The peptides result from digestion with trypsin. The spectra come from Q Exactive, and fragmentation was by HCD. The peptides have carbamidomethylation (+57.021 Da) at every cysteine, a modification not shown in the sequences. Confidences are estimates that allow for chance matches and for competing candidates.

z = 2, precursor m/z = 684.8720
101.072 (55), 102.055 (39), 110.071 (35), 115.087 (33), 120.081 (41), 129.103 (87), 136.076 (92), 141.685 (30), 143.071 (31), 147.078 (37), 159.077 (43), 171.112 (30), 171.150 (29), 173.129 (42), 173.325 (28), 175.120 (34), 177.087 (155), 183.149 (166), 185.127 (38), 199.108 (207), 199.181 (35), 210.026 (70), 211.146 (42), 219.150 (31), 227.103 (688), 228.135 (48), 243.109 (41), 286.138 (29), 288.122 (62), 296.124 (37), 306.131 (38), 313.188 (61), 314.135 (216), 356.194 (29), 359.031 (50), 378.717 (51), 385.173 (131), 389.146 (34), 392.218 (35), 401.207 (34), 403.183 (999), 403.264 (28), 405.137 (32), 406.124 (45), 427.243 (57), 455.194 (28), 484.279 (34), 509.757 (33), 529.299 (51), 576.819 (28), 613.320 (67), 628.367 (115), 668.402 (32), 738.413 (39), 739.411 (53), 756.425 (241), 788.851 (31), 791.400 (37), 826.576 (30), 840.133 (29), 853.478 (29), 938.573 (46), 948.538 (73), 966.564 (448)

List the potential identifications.
KTLDAVQPIPESA
Reliability: confident, 99%
Next best: none found

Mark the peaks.
m/z 403.183: y4
m/z 227.103: int(PE)
m/z 966.564: b9
m/z 756.425: b7
m/z 314.135: int(PES)
m/z 199.108: int(PE-CO)
m/z 183.149: int(PI-CO)
m/z 177.087: y2
m/z 385.173: y4-H2O
m/z 628.367: b6
m/z 613.320: y6
m/z 288.122: y3-H2O
m/z 427.243: b8^2
m/z 101.072: imm. Q
m/z 378.717: b7^2
m/z 529.299: b5
m/z 228.135: int(VQ)
m/z 938.573: a9
m/z 159.077: y2-H2O
m/z 211.146: int(PI)
m/z 738.413: b7-H2O
m/z 102.055: imm. E
m/z 306.131: y3
m/z 296.124: int(PES-H2O)
m/z 401.207: int(TLDA)
m/z 171.112: int(AV)
m/z 286.138: int(DAV)
m/z 853.478: b8

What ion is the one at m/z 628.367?
m/z 628.367 is labelled b6, which refers to the first 6 residues (KTLDAV), charge 1+.